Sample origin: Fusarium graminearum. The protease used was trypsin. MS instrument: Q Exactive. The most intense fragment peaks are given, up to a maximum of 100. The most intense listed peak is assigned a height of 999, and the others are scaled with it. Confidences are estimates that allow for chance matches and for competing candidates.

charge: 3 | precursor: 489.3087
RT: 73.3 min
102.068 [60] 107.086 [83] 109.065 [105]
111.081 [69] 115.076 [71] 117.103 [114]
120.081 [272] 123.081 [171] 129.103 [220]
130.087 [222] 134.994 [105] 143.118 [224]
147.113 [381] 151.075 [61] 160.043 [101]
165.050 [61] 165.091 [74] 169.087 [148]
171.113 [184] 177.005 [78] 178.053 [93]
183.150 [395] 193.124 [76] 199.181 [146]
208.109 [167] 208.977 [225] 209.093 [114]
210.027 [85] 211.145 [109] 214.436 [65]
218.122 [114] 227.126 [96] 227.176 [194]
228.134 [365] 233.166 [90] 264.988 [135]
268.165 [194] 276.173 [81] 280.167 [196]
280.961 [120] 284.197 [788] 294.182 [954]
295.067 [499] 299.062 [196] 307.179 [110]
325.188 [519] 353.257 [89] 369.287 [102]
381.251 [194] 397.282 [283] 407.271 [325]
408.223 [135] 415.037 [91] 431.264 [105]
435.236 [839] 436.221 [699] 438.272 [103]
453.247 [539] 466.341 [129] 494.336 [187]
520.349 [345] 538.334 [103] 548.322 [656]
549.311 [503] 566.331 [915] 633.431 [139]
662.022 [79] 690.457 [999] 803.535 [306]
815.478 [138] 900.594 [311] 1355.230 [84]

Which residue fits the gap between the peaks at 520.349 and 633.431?
Taking the difference yields 113.082, in agreement with leucine or isoleucine (L/I), residue mass 113.084.

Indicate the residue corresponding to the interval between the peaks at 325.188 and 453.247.
Taking the difference yields 128.059, in agreement with glutamine (Q), residue mass 128.059.

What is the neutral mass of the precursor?
By the relation M = (m/z − 1.00728) × 3, M is 1464.904 Da.

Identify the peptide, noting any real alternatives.
1) QPVQLPLGLLIFK (prob. 99%)

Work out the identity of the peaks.
imm(F) 120.081 | y1-H2O 129.103 | y1-NH3 130.087 | internal-LG-CO 143.118 | y1 147.113 | internal-LG 171.113 | internal-LP-CO 183.150 | internal-LL-CO 199.181 | b2-H2O 208.109 | b2-NH3 209.093 | internal-LP 211.145 | internal-LL 227.176 | internal-VQ 228.134 | internal-PLG 268.165 | y2-H2O 276.173 | internal-LGL 284.197 | y2 294.182 | b3-H2O 307.179 | b3 325.188 | y10^3 381.251 | internal-LGLL 397.282 | y3 407.271 | b4-H2O 435.236 | b4-NH3 436.221 | internal-PVQL 438.272 | b4 453.247 | internal-PLGLL 494.336 | y4 520.349 | a5 538.334 | b5-H2O 548.322 | b5 566.331 | y5 633.431 | y6 690.457 | y7 803.535 | b8-H2O 815.478 | y8 900.594